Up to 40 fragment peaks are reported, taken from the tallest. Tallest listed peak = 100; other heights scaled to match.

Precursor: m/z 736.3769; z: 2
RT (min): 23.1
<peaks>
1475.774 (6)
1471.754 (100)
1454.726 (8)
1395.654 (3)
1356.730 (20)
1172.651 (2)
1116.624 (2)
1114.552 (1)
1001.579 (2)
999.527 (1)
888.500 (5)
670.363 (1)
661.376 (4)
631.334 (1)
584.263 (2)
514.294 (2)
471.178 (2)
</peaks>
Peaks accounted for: 471.178 [b5]; 584.263 [b6]; 661.376 [y5]; 670.363 [y12-NH3++]; 888.500 [y7]; 1001.579 [y8]; 1114.552 [b10]; 1172.651 [y10]; 1356.730 [y12]; 1471.754 [precursor]
Suggested sequence: DPSGNINIFRPNK
Match probability: 99%
Other possibilities: none in contention
Molecular formula: C64H102N20O20
Explained intensity: 86%
Backbone bonds with an ion: 6 of 12
Residues whose order the peaks leave open: P2-S3, G4-N5, N7-I8, F9-R10, P11-K13

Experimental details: The sample is from Periconia digitata. The sample: strain: Y3 (CNCM I-4278); material: mycelium. Protease for the digest: trypsin. Spectra were acquired on timsTOF Pro.